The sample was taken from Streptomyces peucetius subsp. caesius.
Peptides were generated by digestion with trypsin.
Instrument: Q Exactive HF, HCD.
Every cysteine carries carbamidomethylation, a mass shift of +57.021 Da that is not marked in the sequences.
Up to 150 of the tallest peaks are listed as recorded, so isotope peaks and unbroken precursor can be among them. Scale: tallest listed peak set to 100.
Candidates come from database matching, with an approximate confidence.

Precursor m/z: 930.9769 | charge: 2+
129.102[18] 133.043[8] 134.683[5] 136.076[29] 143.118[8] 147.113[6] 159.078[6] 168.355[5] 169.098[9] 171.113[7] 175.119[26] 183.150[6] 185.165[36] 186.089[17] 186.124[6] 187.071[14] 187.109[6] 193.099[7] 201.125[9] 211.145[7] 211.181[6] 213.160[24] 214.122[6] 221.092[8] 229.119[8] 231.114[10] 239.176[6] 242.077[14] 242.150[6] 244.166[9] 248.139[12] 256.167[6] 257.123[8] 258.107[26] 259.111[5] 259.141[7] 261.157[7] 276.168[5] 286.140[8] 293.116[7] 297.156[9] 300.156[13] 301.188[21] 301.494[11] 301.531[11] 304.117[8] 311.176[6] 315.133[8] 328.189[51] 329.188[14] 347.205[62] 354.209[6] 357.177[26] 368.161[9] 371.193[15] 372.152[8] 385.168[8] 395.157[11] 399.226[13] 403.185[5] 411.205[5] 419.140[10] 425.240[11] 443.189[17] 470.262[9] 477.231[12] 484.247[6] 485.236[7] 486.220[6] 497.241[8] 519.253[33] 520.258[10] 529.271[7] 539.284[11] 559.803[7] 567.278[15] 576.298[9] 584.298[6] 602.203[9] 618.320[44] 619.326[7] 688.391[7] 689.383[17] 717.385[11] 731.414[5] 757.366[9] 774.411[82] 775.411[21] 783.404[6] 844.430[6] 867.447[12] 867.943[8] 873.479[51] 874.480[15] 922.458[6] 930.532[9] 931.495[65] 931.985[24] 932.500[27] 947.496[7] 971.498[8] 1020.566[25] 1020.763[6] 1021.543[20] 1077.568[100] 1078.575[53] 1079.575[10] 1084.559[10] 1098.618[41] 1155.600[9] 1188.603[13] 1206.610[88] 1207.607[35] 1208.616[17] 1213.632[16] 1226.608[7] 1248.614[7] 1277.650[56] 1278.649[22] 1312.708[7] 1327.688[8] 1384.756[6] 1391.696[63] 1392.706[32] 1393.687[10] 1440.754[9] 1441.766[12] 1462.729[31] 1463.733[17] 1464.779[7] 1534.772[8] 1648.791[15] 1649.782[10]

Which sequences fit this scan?
VIDAANAEGFVGVVGDATR
Reliability: firm

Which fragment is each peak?
159.078 (DA-CO internal); 175.119 (y1); 185.165 (a2); 186.089 (AN internal); 187.071 (DA internal); 201.125 (ID-CO internal); 213.160 (b2); 229.119 (ID internal); 256.167 (VGV internal); 257.123 (AAN internal); 258.107 (DAA internal); 259.111 (DAA internal isotope); 259.141 (y2-NH3); 276.168 (y2); 300.156 (IDA internal); 328.189 (b3); 347.205 (y3); 371.193 (IDAA internal); 372.152 (DAAN internal); 399.226 (b4); 470.262 (b5); 519.253 (y5); 520.258 (y5 isotope); 539.284 (y11++); 567.278 (b6-NH3); 584.298 (b6); 618.320 (y6); 619.326 (y6 isotope); 717.385 (y7); 774.411 (y8); 775.411 (y8 isotope); 873.479 (y9); 874.480 (y9 isotope); 922.458 (prec-NH3++); 1077.568 (y11); 1078.575 (y11 isotope); 1079.575 (y11 2nd isotope); 1188.603 (y12-H2O); 1206.610 (y12); 1207.607 (y12 isotope); 1208.616 (y12 2nd isotope); 1226.608 (b13-NH3); 1277.650 (y13); 1278.649 (y13 isotope); 1391.696 (y14); 1392.706 (y14 isotope); 1462.729 (y15); 1463.733 (y15 isotope); 1648.791 (y17); 1649.782 (y17 isotope)

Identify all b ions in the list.
b2, b3, b4, b5 and b6.